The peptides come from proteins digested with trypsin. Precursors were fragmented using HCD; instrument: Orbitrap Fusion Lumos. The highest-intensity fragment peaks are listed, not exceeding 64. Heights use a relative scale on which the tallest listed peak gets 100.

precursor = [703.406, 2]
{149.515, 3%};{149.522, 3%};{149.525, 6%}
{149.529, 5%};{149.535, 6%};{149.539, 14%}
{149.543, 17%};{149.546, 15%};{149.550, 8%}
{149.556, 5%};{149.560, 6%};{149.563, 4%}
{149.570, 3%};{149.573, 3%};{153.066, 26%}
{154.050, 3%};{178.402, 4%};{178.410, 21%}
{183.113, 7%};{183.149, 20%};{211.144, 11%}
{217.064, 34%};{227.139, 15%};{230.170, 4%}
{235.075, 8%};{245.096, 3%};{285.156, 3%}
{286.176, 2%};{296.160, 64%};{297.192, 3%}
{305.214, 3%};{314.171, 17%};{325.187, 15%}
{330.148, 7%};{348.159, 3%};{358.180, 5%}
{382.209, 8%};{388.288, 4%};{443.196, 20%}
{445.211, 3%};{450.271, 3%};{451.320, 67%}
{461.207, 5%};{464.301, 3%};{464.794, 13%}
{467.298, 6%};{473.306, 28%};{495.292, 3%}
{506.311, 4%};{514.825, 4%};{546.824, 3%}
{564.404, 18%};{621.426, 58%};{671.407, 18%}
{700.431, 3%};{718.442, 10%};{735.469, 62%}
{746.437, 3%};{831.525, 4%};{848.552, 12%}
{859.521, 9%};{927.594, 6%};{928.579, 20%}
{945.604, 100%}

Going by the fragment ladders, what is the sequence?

With a charge of 2+, the precursor at m/z 703.406 amounts to 1404.797 Da as a neutral molecule.

y ions in order from the C-terminus, measured from water plus a proton (19.018):
y1 451.320: +432.302 = K(+304.21)
y2 564.404: +113.084 = L/I
y3 621.426: +57.022 = G
y4 735.469: +114.043 = N
y5 848.552: +113.083 = L/I
y6 945.604: +97.052 = P
MH+ exceeds the last y ion by 460.20, corresponding to a stretch of undetermined residues

From a start of one proton (1.007), the b ions read from the N-terminal end:
b 227.139: +226.132 = a stretch of undetermined residues
b 314.171: +87.032 = S
b 461.207: +147.036 = M(+15.99)

These singly charged ions give only part of the sequence: {226.132}SM(ox)PLNGLK(tmtpro). Each L may be isoleucine.

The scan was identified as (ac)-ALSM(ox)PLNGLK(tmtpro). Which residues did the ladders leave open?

(ac)-AL weighs 226.132, for the gap of 226.132.
Peptide mass: 1404.797 Da (calculated).

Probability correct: 99%
Assignments: 183.149 -> int(PL-CO) | 211.144 -> int(PL) | 217.064 -> int(SM(ox)-H2O) | 227.139 -> b(2)+ | 235.075 -> int(SM(ox)) | 245.096 -> int(M(ox)P) | 285.156 -> int(LNG) | 286.176 -> a(3)+ | 296.160 -> b(3)-H2O+ | 305.214 -> cleaved tag | 314.171 -> b(3)+ | 325.187 -> int(PLN) | 330.148 -> int(LSM(ox)-H2O) | 348.159 -> int(LSM(ox)) | 358.180 -> int(M(ox)PL) | 382.209 -> int(PLNG) | 443.196 -> b(4)-H2O+ | 445.211 -> int(LSM(ox)P) | 451.320 -> y(1)+ | 461.207 -> b(4)+ | 464.794 -> y(6)-NH3++ | 473.306 -> y(6)++ | 495.292 -> int(PLNGL) | 514.825 -> y(7)-CH4SO++ | 546.824 -> y(7)++ | 564.404 -> y(2)+ | 621.426 -> y(3)+ | 671.407 -> precursor-CH4SO++ | 718.442 -> y(4)-NH3+ | 735.469 -> y(4)+ | 831.525 -> y(5)-NH3+ | 848.552 -> y(5)+ | 928.579 -> y(6)-NH3+ | 945.604 -> y(6)+